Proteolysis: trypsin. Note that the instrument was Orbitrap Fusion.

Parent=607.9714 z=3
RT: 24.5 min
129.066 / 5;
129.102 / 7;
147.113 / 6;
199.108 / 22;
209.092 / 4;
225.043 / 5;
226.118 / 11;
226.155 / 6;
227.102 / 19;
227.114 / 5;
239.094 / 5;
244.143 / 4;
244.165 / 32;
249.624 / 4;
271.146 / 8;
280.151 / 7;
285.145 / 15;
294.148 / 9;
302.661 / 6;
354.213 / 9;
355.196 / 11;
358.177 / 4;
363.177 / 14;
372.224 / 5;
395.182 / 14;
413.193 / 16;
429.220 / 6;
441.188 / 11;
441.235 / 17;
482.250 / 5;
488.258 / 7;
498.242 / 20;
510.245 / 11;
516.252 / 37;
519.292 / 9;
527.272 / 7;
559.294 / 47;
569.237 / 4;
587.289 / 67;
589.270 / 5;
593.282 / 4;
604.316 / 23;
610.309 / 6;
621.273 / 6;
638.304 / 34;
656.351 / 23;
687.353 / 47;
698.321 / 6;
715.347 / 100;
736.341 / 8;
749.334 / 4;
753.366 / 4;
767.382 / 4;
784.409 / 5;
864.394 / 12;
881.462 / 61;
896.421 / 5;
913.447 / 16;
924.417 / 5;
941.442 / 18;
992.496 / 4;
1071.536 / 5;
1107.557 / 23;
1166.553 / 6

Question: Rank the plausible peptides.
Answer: SRGAGSAQPEPQHFQPK 0.99

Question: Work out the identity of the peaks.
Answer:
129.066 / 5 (int. GA);
129.102 / 7 (y(1)-H2O+);
147.113 / 6 (y(1)+);
199.108 / 22 (int. PE-CO);
209.092 / 4 (int. PE-H2O);
225.043 / 5 (unassigned);
226.118 / 11 (int. QP);
226.155 / 6 (y(2)-H2O+);
227.102 / 19 (int. PE);
227.114 / 5 (b(2)-NH3+);
239.094 / 5 (unassigned);
244.143 / 4 (b(2)+);
244.165 / 32 (y(2)+);
249.624 / 4 (b(6)-H2O++);
271.146 / 8 (unassigned);
280.151 / 7 (unassigned);
285.145 / 15 (b(7)-H2O++);
294.148 / 9 (b(7)++);
302.661 / 6 (unassigned);
354.213 / 9 (y(3)-H2O+);
355.196 / 11 (y(3)-NH3+);
358.177 / 4 (b(8)++);
363.177 / 14 (int. PQH);
372.224 / 5 (y(3)+);
395.182 / 14 (unassigned);
413.193 / 16 (int. QHF);
429.220 / 6 (b(5)+);
441.188 / 11 (unassigned);
441.235 / 17 (y(7)++);
482.250 / 5 (unassigned);
488.258 / 7 (a(6)+);
498.242 / 20 (b(6)-H2O+);
510.245 / 11 (int. PQHF);
516.252 / 37 (b(6)+);
519.292 / 9 (y(4)+);
527.272 / 7 (unassigned);
559.294 / 47 (a(7)+);
569.237 / 4 (unassigned);
587.289 / 67 (b(7)+);
589.270 / 5 (int. PEPQH);
593.282 / 4 (unassigned);
604.316 / 23 (unassigned);
610.309 / 6 (unassigned);
621.273 / 6 (unassigned);
638.304 / 34 (int. PQHFQ);
656.351 / 23 (y(5)+);
687.353 / 47 (a(8)+);
698.321 / 6 (b(8)-NH3+);
715.347 / 100 (b(8)+);
736.341 / 8 (int. PEPQHF);
749.334 / 4 (unassigned);
753.366 / 4 (unassigned);
767.382 / 4 (y(6)-NH3+);
784.409 / 5 (y(6)+);
864.394 / 12 (unassigned);
881.462 / 61 (y(7)+);
896.421 / 5 (unassigned);
913.447 / 16 (a(10)+);
924.417 / 5 (b(10)-NH3+);
941.442 / 18 (b(10)+);
992.496 / 4 (y(8)-H2O+);
1071.536 / 5 (unassigned);
1107.557 / 23 (y(9)+);
1166.553 / 6 (b(12)+)

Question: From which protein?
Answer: Kinesin-like protein KIF1C (KIF1C, O43896), residues 1040 to 1056.

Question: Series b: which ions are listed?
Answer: b2, b5, b6, b7, b8, b10 and b12.

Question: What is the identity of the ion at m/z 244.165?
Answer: m/z 244.165 corresponds to y(2)+, i.e. the last 2 residues (PK), charge 1+.

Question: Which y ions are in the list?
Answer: y1, y2, y3, y4, y5, y6, y7 and y9.